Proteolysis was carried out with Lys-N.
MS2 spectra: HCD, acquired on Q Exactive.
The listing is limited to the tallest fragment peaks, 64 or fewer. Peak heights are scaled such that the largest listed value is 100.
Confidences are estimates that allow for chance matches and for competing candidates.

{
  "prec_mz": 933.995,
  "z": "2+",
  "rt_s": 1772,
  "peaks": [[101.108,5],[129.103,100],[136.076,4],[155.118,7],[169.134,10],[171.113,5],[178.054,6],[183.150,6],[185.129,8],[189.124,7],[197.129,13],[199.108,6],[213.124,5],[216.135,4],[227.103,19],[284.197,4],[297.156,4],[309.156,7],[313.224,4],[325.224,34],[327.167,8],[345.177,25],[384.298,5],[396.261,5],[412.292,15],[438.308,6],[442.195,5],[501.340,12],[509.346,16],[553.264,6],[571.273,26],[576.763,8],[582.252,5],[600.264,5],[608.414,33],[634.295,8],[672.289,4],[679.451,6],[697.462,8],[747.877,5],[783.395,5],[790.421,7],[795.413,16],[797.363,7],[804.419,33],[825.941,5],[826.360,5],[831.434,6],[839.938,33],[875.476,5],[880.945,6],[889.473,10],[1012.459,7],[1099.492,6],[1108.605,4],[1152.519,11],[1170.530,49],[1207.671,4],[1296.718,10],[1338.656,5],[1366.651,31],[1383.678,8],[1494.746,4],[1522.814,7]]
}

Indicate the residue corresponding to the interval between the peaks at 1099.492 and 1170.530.
The gap comes to 71.038. The residue that fits is alanine (A), residue mass 71.037.

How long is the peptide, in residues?
A total of 18 residues.

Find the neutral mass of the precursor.
Neutral mass = 2 × (m/z − 1.00728) = 1865.975 Da.

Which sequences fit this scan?
- KSEPEPESQSAPVKIAVA	99%

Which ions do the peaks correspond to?
mz,ion
101.11,a1
169.13,PV-CO internal
171.11,y2-H2O
185.13,IA internal
189.12,y2
197.13,PV internal
199.11,b2-NH3
216.14,b2
227.10,EP internal
284.20,IAV internal
313.22,KIA internal
325.22,PVK internal
327.17,b3-H2O
345.18,b3
396.26,APVK internal
412.29,VKIA internal
438.31,PVKI internal
442.20,PESQ internal
501.34,y5
509.35,PVKIA internal
553.26,b5-H2O
571.27,b5
576.76,b11-H2O++
600.26,PESQSA internal
608.41,PVKIAV internal
634.30,b12++
697.46,y7
747.88,b14++
795.41,b15-H2O++
797.36,b7
804.42,b15++
839.94,b16++
889.47,b17++
1012.46,b9
1099.49,b10
1152.52,b11-H2O
1170.53,b11
1296.72,y13
1338.66,a13
1366.65,b13
1494.75,b14
1522.81,y15

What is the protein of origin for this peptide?
Uncharacterized protein (BOX15_Mlig005470g1, A0A267GML3), residues 354 to 371; the same sequence is also encoded elsewhere (other genes: 1).

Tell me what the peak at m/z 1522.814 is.
The ion at m/z 1522.814 is y15, corresponding to the last 15 residues (PEPESQSAPVKIAVA), charge 1+.

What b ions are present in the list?
b2, b3, b5, b7, b9, b10, b11, b12, b13, b14, b15, b16 and b17.